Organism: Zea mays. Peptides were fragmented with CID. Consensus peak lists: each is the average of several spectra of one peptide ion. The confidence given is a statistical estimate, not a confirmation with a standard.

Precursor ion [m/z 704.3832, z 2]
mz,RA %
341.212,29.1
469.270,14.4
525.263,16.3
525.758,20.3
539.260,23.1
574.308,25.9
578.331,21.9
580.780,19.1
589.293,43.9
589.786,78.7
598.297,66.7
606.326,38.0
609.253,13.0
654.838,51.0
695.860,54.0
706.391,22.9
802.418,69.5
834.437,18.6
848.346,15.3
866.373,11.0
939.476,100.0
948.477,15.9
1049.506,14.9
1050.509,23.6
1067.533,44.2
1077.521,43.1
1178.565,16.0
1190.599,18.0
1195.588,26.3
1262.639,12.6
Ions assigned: 574.31: y5, 802.42: y7 +VE, 939.48: y8 +H, 1067.53: y9 +Q, 1195.59: y10 +Q, 598.30: y10++, 654.84: y11++ +I, 341.21: b3 +VIQ, 469.27: b4 +Q, 606.33: b5 +H, 834.44: b7 +VE, 948.48: b8 +N, 1077.52: b9 +E, 539.26: b9++, 1190.60: b10 +L, 1050.51: y9-NH3, 525.26: y9-H2O++, 525.76: y9-NH3++, 1178.57: y10-NH3, 589.79: y10-NH3++, 578.33: a5, 695.86: precursor-NH3++
Proposed peptide: VIQQHVENELAK (99%)
Calculated monoisotopic mass: 1406.7518 Da; Residues the ladder does not order: V6-E7, A11-K12